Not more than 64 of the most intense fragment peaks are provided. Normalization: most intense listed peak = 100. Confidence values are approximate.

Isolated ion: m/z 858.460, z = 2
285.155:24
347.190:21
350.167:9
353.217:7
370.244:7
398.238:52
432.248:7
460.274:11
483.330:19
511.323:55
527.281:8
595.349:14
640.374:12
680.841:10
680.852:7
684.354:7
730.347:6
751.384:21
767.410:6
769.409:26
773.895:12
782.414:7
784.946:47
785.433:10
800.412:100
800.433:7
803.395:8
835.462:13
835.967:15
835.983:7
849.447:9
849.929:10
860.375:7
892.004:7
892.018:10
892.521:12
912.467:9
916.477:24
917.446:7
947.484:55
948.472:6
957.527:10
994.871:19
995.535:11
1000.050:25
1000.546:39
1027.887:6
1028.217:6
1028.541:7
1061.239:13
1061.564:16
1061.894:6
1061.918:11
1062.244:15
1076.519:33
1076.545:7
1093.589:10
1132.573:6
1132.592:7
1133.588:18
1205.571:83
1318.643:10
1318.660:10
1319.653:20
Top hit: GINLIEEFPQDIAEK - 0.90
Theoretical neutral mass: 1714.8778 Da | Share of listed intensity explained: 54% | Bond coverage: 8 of 14 | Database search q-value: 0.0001 | Protein: threonine--tRNA ligase (NEF87_001418, A0ABY6HNP2) | Residues: 62-76 | Observed mass: 1714.905 Da | Residues whose order the peaks leave open: G1-N3, P9-D11, A13-K15
Marked peaks:
mz,ion
347.190,y3
460.274,y4
800.412,y7
947.484,y8
1076.519,y9
1205.571,y10
1318.660,y11
285.155,b3
398.238,b4
511.323,b5
640.374,b6
769.409,b7
916.477,b8
782.414,y7-H2O
751.384,b7-H2O
995.535,b9-H2O
370.244,a4
483.330,a5
849.447,p-H2O 2+
849.929,p-NH3 2+

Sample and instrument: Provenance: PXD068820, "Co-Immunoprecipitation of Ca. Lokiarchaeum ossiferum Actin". The origin of the sample is Candidatus Lokiarchaeum ossiferum. Conditions of this sample: material: formaldehyde-crosslinked cell lysate; treatment: anti-Lokiactin antibody pull-down; extract: immunoprecipitation, on-bead digest. Protein cleavage by trypsin. Acquisition instrument: timsTOF HT.